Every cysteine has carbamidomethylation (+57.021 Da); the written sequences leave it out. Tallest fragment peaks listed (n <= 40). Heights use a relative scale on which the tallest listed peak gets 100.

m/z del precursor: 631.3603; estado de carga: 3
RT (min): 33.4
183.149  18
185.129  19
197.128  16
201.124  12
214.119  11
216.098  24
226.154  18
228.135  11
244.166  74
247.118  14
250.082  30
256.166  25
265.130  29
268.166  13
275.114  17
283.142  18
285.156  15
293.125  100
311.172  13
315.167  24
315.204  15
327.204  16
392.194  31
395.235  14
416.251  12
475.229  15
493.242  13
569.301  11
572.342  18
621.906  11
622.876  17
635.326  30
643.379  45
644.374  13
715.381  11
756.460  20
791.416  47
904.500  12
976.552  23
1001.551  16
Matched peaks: 293.125 b2; 244.166 y2; 643.379 y7; 392.194 b3; 265.130 a2; 256.166 int(VVG); 976.552 y10; 756.460 y8; 185.129 int(IA); 226.154 y2-H2O; 572.342 y6; 275.114 b2-H2O; 197.128 int(PV); 327.204 int(TKP); 475.229 b4-H2O; 315.204 y3; 493.242 b4; 311.172 b5++; 201.124 int(VT); 416.251 y4; 228.135 int(AGV)
Candidate: (+26)-EHVTKPVVGYIAGVTAPK (90%)
Precursor mass error: +1.2 ppm | Intensity explained: 61% | Cleavages seen: 11 of 17 | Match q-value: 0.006 | Residues whose order the peaks leave open: E1-H2, P6-V8, G9-Y10, G13-V14, P17-K18

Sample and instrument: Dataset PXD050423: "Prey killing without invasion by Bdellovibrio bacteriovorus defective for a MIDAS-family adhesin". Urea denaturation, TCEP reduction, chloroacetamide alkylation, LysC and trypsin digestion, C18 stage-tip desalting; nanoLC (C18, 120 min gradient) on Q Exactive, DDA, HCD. Recorded for this sample: organism: Escherichia coli prey with Bdellovibrio bacteriovorus predator; strain: B. bacteriovorus HD100 Δbd0875 on E. coli S17-1; material: empty bdelloplasts enriched by Percoll gradient; genotype: predator deletion of bd0875 (MIDAS adhesin). Proteins were digested with trypsin. Data were collected with HCD fragmentation on Q Exactive.